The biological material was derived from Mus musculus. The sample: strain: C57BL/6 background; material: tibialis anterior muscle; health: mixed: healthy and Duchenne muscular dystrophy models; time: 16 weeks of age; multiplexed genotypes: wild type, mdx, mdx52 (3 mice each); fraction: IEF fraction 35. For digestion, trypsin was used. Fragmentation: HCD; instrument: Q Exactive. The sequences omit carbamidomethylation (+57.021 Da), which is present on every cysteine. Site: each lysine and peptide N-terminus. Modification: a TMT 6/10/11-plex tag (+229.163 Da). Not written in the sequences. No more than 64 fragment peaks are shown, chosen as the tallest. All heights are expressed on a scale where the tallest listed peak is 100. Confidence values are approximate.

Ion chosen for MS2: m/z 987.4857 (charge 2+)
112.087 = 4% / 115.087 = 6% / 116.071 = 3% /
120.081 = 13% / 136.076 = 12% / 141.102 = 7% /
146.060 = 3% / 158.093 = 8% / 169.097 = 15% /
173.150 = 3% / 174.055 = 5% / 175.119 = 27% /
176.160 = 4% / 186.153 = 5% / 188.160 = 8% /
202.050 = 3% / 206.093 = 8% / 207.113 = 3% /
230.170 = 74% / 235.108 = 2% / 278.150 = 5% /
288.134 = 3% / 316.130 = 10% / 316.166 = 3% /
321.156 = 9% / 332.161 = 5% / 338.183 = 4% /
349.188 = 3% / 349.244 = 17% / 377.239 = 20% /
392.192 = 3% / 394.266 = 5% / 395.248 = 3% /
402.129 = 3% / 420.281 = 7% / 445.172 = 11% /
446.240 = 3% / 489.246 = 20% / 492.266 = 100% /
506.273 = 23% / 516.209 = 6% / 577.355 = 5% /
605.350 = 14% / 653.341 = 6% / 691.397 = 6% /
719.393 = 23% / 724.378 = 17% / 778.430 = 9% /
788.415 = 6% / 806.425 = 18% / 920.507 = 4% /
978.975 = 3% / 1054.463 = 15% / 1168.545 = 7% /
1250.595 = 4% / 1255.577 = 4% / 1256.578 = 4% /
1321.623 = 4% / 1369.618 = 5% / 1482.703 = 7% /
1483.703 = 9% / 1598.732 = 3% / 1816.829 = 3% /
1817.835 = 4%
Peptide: FDLNSPW(+31.99)EAFPAYR
P(correct): 85%
Close rivals: none
PTMs: dioxidation on W7; Source protein: NADH dehydrogenase [ubiquinone] iron-sulfur protein 3, mitochondrial (Ndufs3, Q9DCT2); Protein positions: 232-245; Organism: Mus musculus
Fragment matches: {"y1": 175.12, "y2": 338.18, "y4": 506.27, "y5": 653.34, "y6": 724.38, "y9": 1168.55, "y10": 1255.58, "y11": 1369.62, "y12": 1482.70, "b1": 377.24, "b2": 492.27, "b3": 605.35, "b4": 719.39, "b5": 806.43, "b8": 1250.60, "b9": 1321.62, "y1-NH3": 158.09, "y2-NH3": 321.16, "y3-NH3": 392.19, "y4-NH3": 489.25, "y8-NH3": 1054.46, "b5-H2O": 788.42, "a1": 349.24, "a3": 577.36, "a4": 691.40, "a5": 778.43, "parent-NH3++": 978.98, "int PA-CO": 141.10, "int PA": 169.10, "int AY-CO": 207.11, "int AY": 235.11, "int PW(+31.99)-CO": 288.13, "int PW(+31.99)": 316.13, "int AFP": 316.17, "int PAY": 332.16, "int PW(+31.99)E": 445.17, "int PW(+31.99)EA": 516.21, "immonium R-NH3": 112.09, "immonium F": 120.08, "immonium Y": 136.08, "cleaved tag": 230.17, "y10 iso1": 1256.58, "y12 iso1": 1483.70}